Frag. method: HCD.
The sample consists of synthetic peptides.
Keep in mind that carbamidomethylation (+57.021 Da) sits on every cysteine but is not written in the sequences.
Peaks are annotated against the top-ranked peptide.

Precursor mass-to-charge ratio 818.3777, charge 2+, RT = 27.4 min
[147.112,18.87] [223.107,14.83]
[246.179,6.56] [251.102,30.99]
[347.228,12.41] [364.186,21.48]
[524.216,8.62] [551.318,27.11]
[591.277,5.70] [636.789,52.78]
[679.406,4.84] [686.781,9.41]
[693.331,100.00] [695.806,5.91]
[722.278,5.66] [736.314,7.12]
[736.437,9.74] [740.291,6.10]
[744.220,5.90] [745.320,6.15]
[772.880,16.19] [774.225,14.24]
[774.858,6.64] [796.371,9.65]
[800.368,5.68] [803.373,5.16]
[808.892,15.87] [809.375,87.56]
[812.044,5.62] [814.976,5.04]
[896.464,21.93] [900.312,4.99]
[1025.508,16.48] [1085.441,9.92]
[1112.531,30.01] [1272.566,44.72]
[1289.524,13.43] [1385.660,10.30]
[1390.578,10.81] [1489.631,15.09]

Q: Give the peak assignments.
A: 147.11 y1 +K; 246.18 y2 +V; 347.23 y3 +T; 551.32 y5 +GF; 679.41 y6 +K; 736.44 y7 +G; 896.46 y8 +C; 1025.51 y9 +E; 1112.53 y10 +S; 1272.57 y11 +C; 636.79 y11++; 1385.66 y12 +I; 693.33 y12++; 774.86 y13++ +Y; 251.10 b2 +SY; 364.19 b3 +I; 524.22 b4 +C; 740.29 b6 +SE; 900.31 b7 +C; 1085.44 b9 +GK; 1289.52 b11 +GF; 1390.58 b12 +T; 1489.63 b13 +V; 745.32 b13++; 722.28 b6-H2O; 686.78 b12-H2O++; 736.31 b13-H2O++; 223.11 a2; 809.38 precursor-H2O++

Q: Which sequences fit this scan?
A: SYICSECGKGFTVK
Estimated confidence: confident, 99%
Competing matches: -

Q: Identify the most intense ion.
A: Peak at m/z 693.331, assigned y12++: the last 12 residues (ICSECGKGFTVK), charge 2+.

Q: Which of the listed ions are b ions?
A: b2, b3, b4, b6, b7, b9, b11, b12 and b13.

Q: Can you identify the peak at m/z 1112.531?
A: The m/z 1112.531 peak is y10, meaning the last 10 residues (SECGKGFTVK), charge 1+.